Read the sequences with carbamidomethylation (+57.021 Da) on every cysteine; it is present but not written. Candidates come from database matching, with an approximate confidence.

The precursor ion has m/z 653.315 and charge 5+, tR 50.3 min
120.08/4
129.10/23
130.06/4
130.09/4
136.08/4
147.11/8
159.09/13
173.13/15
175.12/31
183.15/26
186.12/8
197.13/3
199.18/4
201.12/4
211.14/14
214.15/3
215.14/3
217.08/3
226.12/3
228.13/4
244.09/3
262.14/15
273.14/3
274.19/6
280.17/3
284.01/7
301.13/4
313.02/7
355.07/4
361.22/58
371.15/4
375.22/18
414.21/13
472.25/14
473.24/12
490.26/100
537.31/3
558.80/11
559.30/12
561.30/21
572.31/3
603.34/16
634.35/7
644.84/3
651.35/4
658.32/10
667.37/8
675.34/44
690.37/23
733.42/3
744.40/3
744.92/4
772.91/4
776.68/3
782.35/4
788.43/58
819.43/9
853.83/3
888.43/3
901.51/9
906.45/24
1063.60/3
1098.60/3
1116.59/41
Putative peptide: CVVRVEECRGPTDCGWGKPISESLESVR [probable]
Monoisotopic mass: 3261.5329 Da; Matched intensity: 57%; Bond coverage: 12 of 27; Protein: Sperm acrosome membrane-associated protein 1 (SPACA1, Q9HBV2); Location: 108-135; Species: Homo sapiens
Fragment ions:
159.09 → imm(W)
173.13 → int. IS-CO
175.12 → y1
183.15 → int. PI-CO
186.12 → int. GK
201.12 → int. IS
211.14 → int. PI
217.08 → int. TD
274.19 → y2
301.13 → int. GWG
361.22 → y3
371.15 → int. GPTD
472.25 → y4-H2O
490.26 → y4
558.80 → y10^2+
559.30 → y10^2+ isotope
603.34 → y5
651.35 → y12^2+
690.37 → y6
744.40 → y13^2+
772.91 → y14^2+
819.43 → y7
888.43 → y8-H2O
906.45 → y8
1116.59 → y10

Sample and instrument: This one is from Homo sapiens. Digestion: trypsin. How were the ions fragmented? By HCD.